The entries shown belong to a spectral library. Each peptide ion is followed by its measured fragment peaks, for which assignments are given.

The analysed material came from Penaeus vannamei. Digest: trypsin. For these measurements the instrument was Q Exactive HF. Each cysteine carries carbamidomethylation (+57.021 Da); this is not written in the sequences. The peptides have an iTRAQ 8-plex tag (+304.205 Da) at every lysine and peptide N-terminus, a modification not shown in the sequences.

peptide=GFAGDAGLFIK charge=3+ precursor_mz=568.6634
104.053 : 80
110.071 : 198
129.102 : 142
130.065 : 120
136.075 : 999
141.093 : 77
143.101 : 123
145.099 : 144
145.110 : 67
147.109 : 80
150.058 : 67
153.107 : 81
156.076 : 62
157.097 : 146
158.081 : 220
159.092 : 169
160.087 : 157
163.111 : 82
175.119 : 62
182.080 : 71
183.149 : 63
188.110 : 159
201.182 : 354
203.183 : 117
219.192 : 421
221.194 : 143
223.108 : 72
229.154 : 80
233.167 : 115
239.114 : 123
253.078 : 239
305.209 : 188 [intact tag]
323.216 : 224
362.231 : 59 [b1]
404.277 : 129
440.277 : 59
450.313 : 75
451.315 : 967 [y1]
490.217 : 163
509.301 : 89 [b2]
538.262 : 71
538.347 : 480
564.399 : 280 [y2]
572.827 : 133
580.343 : 75 [b3]
581.265 : 294
614.342 : 173
618.298 : 158
623.348 : 205
651.347 : 100
658.895 : 67
666.811 : 62
672.887 : 139
694.351 : 417
701.411 : 192
711.468 : 139 [y3]
729.427 : 68
752.383 : 199 [b5]
823.423 : 66 [b6]
838.427 : 98
880.444 : 430 [b7]
890.472 : 170
965.537 : 66 [a8]
993.528 : 152 [b8]
Estimated confidence: 90%

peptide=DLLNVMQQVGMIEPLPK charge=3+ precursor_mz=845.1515
104.053 : 160 [imm(M)]
110.071 : 395
141.093 : 139
143.100 : 131
145.099 : 235
147.110 : 163
156.077 : 321
157.097 : 270
160.088 : 110
167.081 : 227
183.149 : 100
185.091 : 106
201.183 : 212
203.183 : 185
205.190 : 130
211.144 : 111
219.089 : 152
219.193 : 228
221.193 : 186
223.201 : 120
230.066 : 306
253.078 : 114
259.093 : 358
259.142 : 263
274.687 : 110 [y2^2]
287.138 : 131
305.208 : 242
344.159 : 119
377.134 : 999
379.131 : 105
399.184 : 104
405.129 : 300
408.253 : 114
418.293 : 178
420.238 : 92 [b1]
430.263 : 161
436.249 : 701
451.312 : 558 [y1]
507.327 : 131
510.233 : 346
535.319 : 503
548.369 : 695 [y2]
562.346 : 92
579.375 : 133
583.316 : 173
593.319 : 145
593.815 : 183
609.301 : 112
623.841 : 122
634.387 : 764
646.407 : 101 [b3]
731.442 : 175
742.432 : 123 [b4-18]
758.506 : 330 [y4]
760.445 : 227 [b4]
816.528 : 178
829.468 : 211
859.516 : 300 [b5]
920.524 : 94
944.491 : 449
990.563 : 173 [b6]
1043.561 : 97
1118.610 : 93 [b7]
1284.667 : 265
Estimated confidence: 99%

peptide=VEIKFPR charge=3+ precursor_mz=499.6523
101.071 : 195
102.055 : 109 [imm(E)]
110.071 : 364
133.089 : 178
136.075 : 174
139.086 : 153
141.092 : 211
143.099 : 190
145.099 : 237
147.109 : 184
153.107 : 223
156.101 : 100
157.096 : 248
158.080 : 231
158.093 : 114 [y1-17]
158.108 : 118
159.091 : 137
159.103 : 176
160.087 : 316
160.115 : 104
161.110 : 160
163.097 : 104
163.110 : 287
174.131 : 93
175.119 : 999 [y1]
183.076 : 298
201.181 : 574
203.183 : 143
219.191 : 440
221.193 : 150
223.200 : 90
240.134 : 159
250.150 : 236
253.078 : 154
255.144 : 156 [y2-17]
272.171 : 193 [y2]
298.190 : 232
305.207 : 340
323.216 : 182
326.185 : 174
404.278 : 229 [b1]
418.294 : 105
419.240 : 115 [y3]
420.233 : 123
439.247 : 92
440.278 : 102
446.276 : 93
451.313 : 377
482.813 : 159 [y5^2]
483.258 : 125
514.269 : 93
533.319 : 198 [b2]
539.854 : 201 [b4^2]
547.336 : 127 [y6^2]
596.869 : 447
607.314 : 102
613.387 : 116 [b5^2]
639.879 : 152
668.415 : 103
668.913 : 252
676.921 : 137
677.922 : 296
750.458 : 119
1192.729 : 94
Estimated confidence: 98%

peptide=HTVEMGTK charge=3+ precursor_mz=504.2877
104.053 : 100 [imm(M)]
110.072 : 520 [imm(H)]
136.076 : 84
141.093 : 87
143.099 : 209
145.099 : 278
145.110 : 81
149.045 : 193
153.109 : 82
156.077 : 234
159.104 : 87
160.088 : 107
161.110 : 94
163.097 : 80
163.111 : 188
167.055 : 238
173.128 : 220 [int TV-28]
175.119 : 71
201.124 : 138 [int TV]
201.182 : 490
207.640 : 99
219.193 : 487
219.576 : 85
221.638 : 664 [b1^2]
249.159 : 336
250.148 : 278
258.165 : 137
263.157 : 999 [b2-18^2]
271.661 : 83
272.162 : 970 [b2^2]
281.051 : 86
285.684 : 102
298.694 : 528
299.061 : 632
299.684 : 125
305.211 : 202 [intact tag]
307.700 : 212
312.692 : 292 [b3-18^2]
321.201 : 108
321.698 : 249 [b3^2]
323.219 : 150
344.976 : 183
359.027 : 103
369.186 : 205
372.219 : 202
374.716 : 80
377.213 : 248 [b4-18^2]
386.217 : 768 [b4^2]
414.274 : 143 [a1]
415.037 : 146
442.270 : 435 [b1]
451.316 : 551 [y1]
452.790 : 214
498.283 : 79 [p-18^3]
499.292 : 98
525.305 : 141 [b2-18]
543.315 : 106 [b2]
552.363 : 200 [y2]
591.371 : 84 [y3-18]
609.386 : 514 [y3]
740.427 : 265 [y4]
771.431 : 122 [b4]
851.458 : 136 [y5-18]
869.470 : 175 [y5]
Estimated confidence: 99%

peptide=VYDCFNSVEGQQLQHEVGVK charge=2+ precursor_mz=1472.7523
110.071 : 92 [imm(H)]
138.055 : 45
139.086 : 196
141.093 : 197
143.101 : 115
143.110 : 48
145.099 : 189
147.110 : 179
149.116 : 183
157.097 : 61 [int VG]
159.103 : 66
163.111 : 66
201.182 : 196
203.183 : 203
204.086 : 53
205.190 : 202
219.191 : 163
221.194 : 155
223.200 : 185
304.226 : 66
305.207 : 310
376.280 : 188 [a1]
403.276 : 44
404.275 : 999 [b1]
450.310 : 46
451.313 : 704 [y1]
539.345 : 91 [a2]
550.382 : 109 [y2]
567.339 : 226 [b2]
607.403 : 512 [y3]
681.366 : 41
682.366 : 705 [b3]
706.471 : 302 [y4]
751.383 : 44
814.403 : 61 [a4]
817.503 : 51 [y5-18]
821.393 : 43
835.513 : 176 [y5]
842.397 : 140 [b4]
961.474 : 73 [a5]
972.573 : 264 [y6]
989.465 : 93 [b5]
1083.606 : 64 [y7-17]
1100.635 : 67 [y7]
1103.504 : 160 [b6]
1120.023 : 69 [b16^2]
1169.561 : 42 [b17^2]
1172.529 : 73 [b7-18]
1190.538 : 120 [b7]
1198.068 : 53 [b18^2]
1213.722 : 75 [y8]
1271.601 : 102 [b8-18]
1289.608 : 90 [b8]
1290.594 : 60
1418.648 : 167 [b9]
1464.241 : 102 [p-17^2]
1475.647 : 40 [b10]
1526.854 : 116 [y11]
1603.732 : 62 [b11]
1655.903 : 61 [y12]
1731.798 : 55 [b12]
1972.947 : 46 [b14]
1973.916 : 44
2640.269 : 49
Estimated confidence: 99%